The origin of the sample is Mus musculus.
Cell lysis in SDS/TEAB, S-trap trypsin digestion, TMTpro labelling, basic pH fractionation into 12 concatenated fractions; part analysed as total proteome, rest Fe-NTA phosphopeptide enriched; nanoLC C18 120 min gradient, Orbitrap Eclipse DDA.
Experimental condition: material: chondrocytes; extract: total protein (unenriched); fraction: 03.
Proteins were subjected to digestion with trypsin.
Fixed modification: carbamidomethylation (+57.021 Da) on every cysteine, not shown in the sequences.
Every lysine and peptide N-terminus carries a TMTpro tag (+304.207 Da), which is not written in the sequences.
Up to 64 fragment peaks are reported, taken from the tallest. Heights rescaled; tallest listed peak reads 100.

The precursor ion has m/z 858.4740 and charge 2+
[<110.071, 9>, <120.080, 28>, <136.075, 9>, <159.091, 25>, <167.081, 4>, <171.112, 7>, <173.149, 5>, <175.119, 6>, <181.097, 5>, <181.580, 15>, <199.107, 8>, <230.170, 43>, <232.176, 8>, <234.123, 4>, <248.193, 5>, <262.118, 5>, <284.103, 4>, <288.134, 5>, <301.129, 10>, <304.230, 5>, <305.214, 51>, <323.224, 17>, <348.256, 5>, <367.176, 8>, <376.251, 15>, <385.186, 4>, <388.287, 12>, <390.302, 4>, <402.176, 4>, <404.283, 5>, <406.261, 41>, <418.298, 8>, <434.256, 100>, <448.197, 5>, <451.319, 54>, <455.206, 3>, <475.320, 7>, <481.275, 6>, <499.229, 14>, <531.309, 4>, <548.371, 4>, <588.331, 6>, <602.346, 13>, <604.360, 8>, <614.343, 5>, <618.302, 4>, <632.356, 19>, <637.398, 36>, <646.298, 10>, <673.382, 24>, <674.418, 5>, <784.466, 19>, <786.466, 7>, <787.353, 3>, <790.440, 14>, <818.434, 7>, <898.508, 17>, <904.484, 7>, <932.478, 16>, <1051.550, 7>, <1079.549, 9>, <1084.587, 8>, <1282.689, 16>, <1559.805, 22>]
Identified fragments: 451.32 -> y1; 637.40 -> y2; 784.47 -> y3; 898.51 -> y4; 1084.59 -> y5; 1282.69 -> y7; 434.26 -> b1; 531.31 -> b2; 632.36 -> b3; 818.43 -> b4; 932.48 -> b5; 1079.55 -> b6; 614.34 -> b3-H2O; 406.26 -> a1; 604.36 -> a3; 790.44 -> a4; 904.48 -> a5; 1051.55 -> a6; 171.11 -> int. PT-CO; 181.10 -> int. PT-H2O; 199.11 -> int. PT; 234.12 -> int. NF-CO; 262.12 -> int. NF; 288.13 -> int. TW; 301.13 -> int. WN; 367.18 -> int. PTW-H2O; 385.19 -> int. PTW; 402.18 -> int. TWN; 448.20 -> int. WNF; 499.23 -> int. PTWN; 646.30 -> int. PTWNF; 120.08 -> F immonium; 159.09 -> W immonium; 305.21 -> whole tag
Match: EPTWNFWK [99%]
Modifications: only the fixed ones
Formula: C71[13C]14H120N14[15N]4O19
Mass error: +0.4 ppm
Explained intensity: 67%
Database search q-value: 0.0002
Organism: Mus musculus
Neutral mass: 1714.933 Da
Order taken from the database: none